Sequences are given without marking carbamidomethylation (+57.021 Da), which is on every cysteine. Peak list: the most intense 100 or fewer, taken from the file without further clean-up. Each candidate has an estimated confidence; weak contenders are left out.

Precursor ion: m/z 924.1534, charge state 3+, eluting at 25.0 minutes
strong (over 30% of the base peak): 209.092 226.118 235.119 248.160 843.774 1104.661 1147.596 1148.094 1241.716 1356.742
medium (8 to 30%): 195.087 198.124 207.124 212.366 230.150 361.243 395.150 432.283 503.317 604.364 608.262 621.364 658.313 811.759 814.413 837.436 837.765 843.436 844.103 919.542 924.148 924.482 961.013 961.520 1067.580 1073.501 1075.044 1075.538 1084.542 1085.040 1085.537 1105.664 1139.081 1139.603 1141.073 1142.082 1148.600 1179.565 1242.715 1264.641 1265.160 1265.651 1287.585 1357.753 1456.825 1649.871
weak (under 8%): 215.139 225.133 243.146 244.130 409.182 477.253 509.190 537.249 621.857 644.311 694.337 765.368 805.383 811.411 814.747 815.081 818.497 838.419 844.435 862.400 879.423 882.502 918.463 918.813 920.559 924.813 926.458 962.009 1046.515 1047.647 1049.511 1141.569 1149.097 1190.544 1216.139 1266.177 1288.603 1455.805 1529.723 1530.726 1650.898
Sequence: NKPHCNVGTIGHVDHGKTTLTAALTK 0.99
Modifications: only the fixed ones; Elemental formula: C118H196N38O37S; Calculated monoisotopic mass: 2769.4344 Da; Precursor error: +1.4 ppm; Intensity explained: 69%; Cleavages seen: 18 of 25; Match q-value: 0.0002; Precursor neutral mass: 2769.438 Da; Order taken from the database: N1-K2, N6-V7, G8-I10, G11-H12, T19-L20, T25-K26
Peak labels: PH internal at 235.12, y2 at 248.16, b2-NH3 at 226.12, y24(3+) isotope at 843.77, y11 at 1104.66, y22(2+) isotope at 1148.09, y22(2+) at 1147.60, y12 at 1241.72, y13 at 1356.74, y3 at 361.24, y12(2+) at 621.36, y22(2+) 2nd isotope at 1148.60, y24(3+) at 843.44, precursor(3+) at 924.15, PHCNV internal at 608.26, y9 at 919.54, y24(2+) at 1264.64, y4 at 432.28, y12 isotope at 1242.72, precursor(3+) isotope at 924.48, PHC internal at 395.15, y6 at 604.36, y19(2+) isotope at 961.52, y2-H2O at 230.15, b12(2+) at 658.31, y24(3+) 2nd isotope at 844.10, y11 isotope at 1105.66, GH internal at 195.09, y13 isotope at 1357.75, b20-H2O(2+) isotope at 1075.54, b20-H2O(2+) at 1075.04, y16 at 1649.87, PH-CO internal at 207.12, y5 at 503.32, y21(2+) at 1067.58, y22-NH3(2+) at 1139.08, y19(2+) at 961.01, b2 at 243.15, y14 at 1455.81, PHCN internal at 509.19, precursor(3+) 2nd isotope at 924.81, y8 at 818.50, b4 at 477.25, y23(2+) at 1216.14, b16(2+) at 862.40, y10 at 1047.65, y22(2+) 3rd isotope at 1149.10, b17(2+) at 926.46, b14(2+) at 765.37, y24(3+) 3rd isotope at 844.44, b14 isotope at 1530.73, b14 at 1529.72, precursor-NH3(3+) at 918.46, TI internal at 215.14, b2-H2O at 225.13, GHVD internal at 409.18, TAA internal at 244.13

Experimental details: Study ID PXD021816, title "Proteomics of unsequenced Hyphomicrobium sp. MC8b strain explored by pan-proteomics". The sample was obtained from Hyphomicrobium sp. MC8b. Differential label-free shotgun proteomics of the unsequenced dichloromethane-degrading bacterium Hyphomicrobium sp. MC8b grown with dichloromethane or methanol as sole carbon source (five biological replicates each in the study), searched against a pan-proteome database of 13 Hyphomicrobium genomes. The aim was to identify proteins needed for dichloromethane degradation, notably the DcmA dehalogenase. The sample: strain: MC8b; material: cells; medium: mineral minimal medium; time: exponential phase; genome: PRJEB40967. enzyme=trypsin. Instrument: Q Exactive HF.